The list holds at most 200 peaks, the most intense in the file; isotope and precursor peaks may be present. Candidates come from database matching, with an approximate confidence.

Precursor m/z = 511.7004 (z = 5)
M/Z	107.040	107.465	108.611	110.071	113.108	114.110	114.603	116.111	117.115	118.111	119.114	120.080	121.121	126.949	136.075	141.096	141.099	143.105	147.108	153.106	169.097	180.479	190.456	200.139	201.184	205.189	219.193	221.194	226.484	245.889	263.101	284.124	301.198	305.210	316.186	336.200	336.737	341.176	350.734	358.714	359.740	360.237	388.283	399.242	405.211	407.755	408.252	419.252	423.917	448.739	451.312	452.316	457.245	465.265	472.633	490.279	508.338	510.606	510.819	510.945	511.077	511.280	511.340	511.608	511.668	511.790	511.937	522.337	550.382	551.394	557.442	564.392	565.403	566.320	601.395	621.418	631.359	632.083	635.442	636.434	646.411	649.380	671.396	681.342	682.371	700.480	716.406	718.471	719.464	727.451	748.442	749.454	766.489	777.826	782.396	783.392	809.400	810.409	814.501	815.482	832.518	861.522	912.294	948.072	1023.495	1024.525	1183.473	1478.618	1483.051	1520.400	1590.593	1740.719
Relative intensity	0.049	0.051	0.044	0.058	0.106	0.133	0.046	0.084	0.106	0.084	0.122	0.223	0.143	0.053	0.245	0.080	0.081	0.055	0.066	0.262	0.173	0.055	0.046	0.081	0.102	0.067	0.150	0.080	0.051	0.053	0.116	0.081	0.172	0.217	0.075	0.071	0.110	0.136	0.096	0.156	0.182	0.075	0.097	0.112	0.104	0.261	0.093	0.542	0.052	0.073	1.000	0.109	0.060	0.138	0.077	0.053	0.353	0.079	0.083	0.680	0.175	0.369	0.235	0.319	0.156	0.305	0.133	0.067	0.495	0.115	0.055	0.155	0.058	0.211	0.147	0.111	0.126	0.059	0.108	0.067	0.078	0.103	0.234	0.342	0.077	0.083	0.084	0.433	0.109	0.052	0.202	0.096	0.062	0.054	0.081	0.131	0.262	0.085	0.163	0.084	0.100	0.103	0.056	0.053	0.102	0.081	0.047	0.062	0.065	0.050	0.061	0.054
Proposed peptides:
1. [iTRAQ8plex]-NFDQVDPAK[iTRAQ8plex]VNPAVK[iTRAQ8plex] (99%)
Mods: an iTRAQ 8-plex tag on the N-terminus, an iTRAQ 8-plex tag on K9 and an iTRAQ 8-plex tag on K15
Chemical formula: C94[13C]21H188N29[15N]3O32
Calculated mass: 2553.4683 Da
Matched intensity: 38%
Backbone bonds with an ion: 10 of 14
Precursor neutral mass: 2553.466 Da
Residues the ladder does not order: V5-D6, P7-V10
Marked peaks: 113.108 is tag reporter | 114.110 is tag reporter | 116.111 is tag reporter | 117.115 is tag reporter | 118.111 is tag reporter | 119.114 is tag reporter | 121.121 is tag reporter | 284.124 is internal DPA | 305.210 is whole tag | 359.740 is y4++ | 360.237 is y4++ isotope | 419.252 is b1+ | 451.312 is y1+ | 452.316 is y1+ isotope | 550.382 is y2+ | 551.394 is y2+ isotope | 566.320 is b2+ | 601.395 is internal PAK[iTRAQ8plex] | 621.418 is y3+ | 646.411 is internal K[iTRAQ8plex]VN | 681.342 is b3+ | 718.471 is y4+ | 719.464 is y4+ isotope | 766.489 is y9++ | 809.400 is b4+ | 810.409 is b4+ isotope | 814.501 is internal PAK[iTRAQ8plex]VN | 815.482 is y5-NH3+ | 832.518 is y5+ | 1023.495 is b6+

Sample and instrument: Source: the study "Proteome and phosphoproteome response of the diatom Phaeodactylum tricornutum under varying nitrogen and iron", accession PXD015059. Sample origin: Phaeodactylum tricornutum. Sample conditions: material: cells; fraction: fraction 4. Data acquired on LTQ Orbitrap Velos.